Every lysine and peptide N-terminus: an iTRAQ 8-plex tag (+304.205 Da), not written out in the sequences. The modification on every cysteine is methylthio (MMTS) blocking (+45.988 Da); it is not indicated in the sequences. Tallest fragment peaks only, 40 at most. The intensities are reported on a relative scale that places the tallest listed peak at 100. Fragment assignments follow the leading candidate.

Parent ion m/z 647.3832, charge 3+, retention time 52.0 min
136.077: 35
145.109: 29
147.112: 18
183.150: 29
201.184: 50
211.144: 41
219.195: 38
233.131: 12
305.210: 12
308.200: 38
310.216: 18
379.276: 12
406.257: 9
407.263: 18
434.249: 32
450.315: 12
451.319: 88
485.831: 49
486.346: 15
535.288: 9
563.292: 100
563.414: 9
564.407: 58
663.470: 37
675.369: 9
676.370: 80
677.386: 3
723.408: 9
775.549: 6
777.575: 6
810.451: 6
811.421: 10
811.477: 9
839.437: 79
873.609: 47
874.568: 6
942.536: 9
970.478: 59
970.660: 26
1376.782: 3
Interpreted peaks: 451.32 = y1 +K | 564.41 = y2 +I | 663.47 = y3 +V | 873.61 = y5 +PL | 970.66 = y6 +P | 485.83 = y6(2+) | 434.25 = b1 +E | 563.29 = b2 +E | 676.37 = b3 +L | 839.44 = b4 +Y | 970.48 = b5 +M | 406.26 = a1 | 183.15 = int(PL-CO) | 211.14 = int(PL) | 407.26 = int(PPLV) | 136.08 = imm Y | 305.21 = cleaved tag
Peptide call: EELYMPPLVIK 0.99
Modifications: only the fixed ones
Chemical formula: C77[13C]14H150N18[15N]2O23S
Calculated mass: 1939.1314 Da
Mass error: -1.9 ppm
Backbone bonds with an ion: 9 of 10
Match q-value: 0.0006
Species: Homo sapiens
Observed mass: 1939.128 Da

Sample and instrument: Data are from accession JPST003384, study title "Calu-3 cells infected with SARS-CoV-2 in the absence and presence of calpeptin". The origin of the sample is Homo sapiens. Conditions of this sample: strain: Calu-3; material: cells. The digesting enzyme was trypsin. MS used: TripleTOF 5600.